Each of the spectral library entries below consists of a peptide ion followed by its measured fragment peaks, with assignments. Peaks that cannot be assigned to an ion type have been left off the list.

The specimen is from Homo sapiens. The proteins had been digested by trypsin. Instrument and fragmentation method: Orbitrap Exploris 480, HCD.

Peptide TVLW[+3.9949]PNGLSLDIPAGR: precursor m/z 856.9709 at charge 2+
1193.636, 59 "y12-17+i"; 1192.640, 47 "y12-17"
1112.607, 85 "y11"; 998.561, 116 "y10"
981.530, 270 "y10-17"; 828.457, 356 "y8"
756.912, 47 "y14(2+)"; 741.424, 62 "y7"
700.370, 132 "y13(2+)"; 628.341, 192 "y6"
605.332, 453 "y12(2+)"; 596.330, 51 "y12-18(2+)"
513.314, 375 "y5"; 504.281, 105 "b4"
400.230, 722 "y4"; 314.207, 365 "b3"
304.166, 685 "LW[+3.9949] internal"; 212.103, 76 "PN internal"
211.144, 50 "IP internal"; 201.123, 999 "b2"
173.128, 437 "a2"
ID confidence: very likely

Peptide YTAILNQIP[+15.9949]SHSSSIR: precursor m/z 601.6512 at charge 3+
1127.584, 46 "y10"; 999.522, 152 "y9"
886.438, 999 "y8"; 869.414, 33 "y8-17"
773.391, 47 "y7"; 770.419, 224 "y14(2+)+i"
769.917, 194 "y14(2+)"; 761.405, 58 "y14-17(2+)"
734.902, 78 "y13(2+)+i"; 734.400, 71 "y13(2+)"
677.858, 373 "y12(2+)"; 669.345, 51 "y12-17(2+)"
621.817, 141 "y11(2+)+i"; 621.316, 139 "y11(2+)"
564.296, 45 "y10(2+)"; 549.300, 55 "y5"
500.266, 42 "y9(2+)"; 469.278, 47 "ILNQ internal"
462.268, 34 "y4"; 449.239, 67 "b4"
443.723, 167 "y8(2+)"; 434.718, 39 "y8-18(2+)"
421.245, 80 "a4"; 356.193, 214 "LNQ internal"
336.156, 79 "b3"; 318.145, 302 "b3-18"
286.176, 56 "TAI internal"; 265.118, 192 "b2"
247.108, 252 "b2-18"; 243.109, 101 "NQ internal"
242.150, 42 "QI internal"; 237.123, 393 "a2"
228.135, 48 "LN internal"; 201.123, 128 "SI internal"
185.129, 61 "AI internal"; 175.119, 75 "y1"
173.128, 301 "SI-28 internal"; 173.092, 65 "TA internal"
157.134, 107 "AI-28 internal"; 136.076, 500 "Y immonium"
ID confidence: very likely